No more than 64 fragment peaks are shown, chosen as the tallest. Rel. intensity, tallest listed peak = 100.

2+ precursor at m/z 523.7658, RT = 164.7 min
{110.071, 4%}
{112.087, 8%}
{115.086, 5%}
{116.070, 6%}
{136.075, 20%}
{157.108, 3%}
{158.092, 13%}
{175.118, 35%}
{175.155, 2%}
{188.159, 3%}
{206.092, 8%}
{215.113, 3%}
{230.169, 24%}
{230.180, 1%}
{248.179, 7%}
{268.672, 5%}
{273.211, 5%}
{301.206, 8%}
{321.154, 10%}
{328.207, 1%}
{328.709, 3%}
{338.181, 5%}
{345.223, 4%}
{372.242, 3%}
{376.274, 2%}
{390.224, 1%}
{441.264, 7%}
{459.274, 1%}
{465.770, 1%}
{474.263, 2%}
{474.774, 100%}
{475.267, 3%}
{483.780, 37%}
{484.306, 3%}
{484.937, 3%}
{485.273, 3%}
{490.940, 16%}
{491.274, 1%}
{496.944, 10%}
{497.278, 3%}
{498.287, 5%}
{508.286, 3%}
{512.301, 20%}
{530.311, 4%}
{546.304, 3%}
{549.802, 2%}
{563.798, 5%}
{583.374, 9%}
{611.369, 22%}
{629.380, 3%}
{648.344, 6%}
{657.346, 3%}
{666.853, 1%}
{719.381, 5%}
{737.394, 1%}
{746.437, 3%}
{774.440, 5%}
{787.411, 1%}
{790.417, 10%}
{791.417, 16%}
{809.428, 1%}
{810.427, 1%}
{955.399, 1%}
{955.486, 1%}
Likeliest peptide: [TMT6plex]-AAS[Phospho]AVYR
Est. probability: 98%
PTMs: a TMT 6/10/11-plex tag on the N-terminus and phosphorylation on S3; Monoisotopic mass: 1045.5161 Da; Error: +1.0 ppm; Backbone bonds with an ion: 5 of 6; From protein: Uncharacterized protein (CHLRE_06g308650v5, A0A2K3DRI4); Protein positions: 208-214; Species: Chlamydomonas reinhardtii; Measured neutral mass: 1045.517 Da; Residues the ladder does not order: A4-V5
What each peak is:
{110.071, 4%} none
{112.087, 8%} imm. R-NH3
{115.086, 5%} none
{116.070, 6%} none
{136.075, 20%} imm. Y
{157.108, 3%} y1-H2O
{158.092, 13%} y1-NH3
{175.118, 35%} y1
{175.155, 2%} none
{188.159, 3%} none
{206.092, 8%} none
{215.113, 3%} none
{230.169, 24%} whole tag
{230.180, 1%} none
{248.179, 7%} none
{268.672, 5%} none
{273.211, 5%} a1
{301.206, 8%} b1
{321.154, 10%} y2-NH3
{328.207, 1%} none
{328.709, 3%} none
{338.181, 5%} y2
{345.223, 4%} none
{372.242, 3%} b2
{376.274, 2%} none
{390.224, 1%} none
{441.264, 7%} b3-H3PO4
{459.274, 1%} none
{465.770, 1%} none
{474.263, 2%} none
{474.774, 100%} parent-H3PO4²⁺
{475.267, 3%} none
{483.780, 37%} none
{484.306, 3%} none
{484.937, 3%} none
{485.273, 3%} none
{490.940, 16%} none
{491.274, 1%} none
{496.944, 10%} none
{497.278, 3%} none
{498.287, 5%} none
{508.286, 3%} y4
{512.301, 20%} b4-H3PO4
{530.311, 4%} none
{546.304, 3%} none
{549.802, 2%} none
{563.798, 5%} none
{583.374, 9%} none
{611.369, 22%} b5-H3PO4
{629.380, 3%} none
{648.344, 6%} y6-H3PO4
{657.346, 3%} none
{666.853, 1%} none
{719.381, 5%} none
{737.394, 1%} none
{746.437, 3%} none
{774.440, 5%} none
{787.411, 1%} none
{790.417, 10%} none
{791.417, 16%} none
{809.428, 1%} none
{810.427, 1%} none
{955.399, 1%} none
{955.486, 1%} none

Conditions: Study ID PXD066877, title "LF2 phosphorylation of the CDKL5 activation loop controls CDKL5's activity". Organism(s): Chlamydomonas reinhardtii. Recorded for this sample: method: TMT 6-plex, Q Exactive Plus. Peptides were produced with trypsin as the protease. Fragment ions were generated by HCD.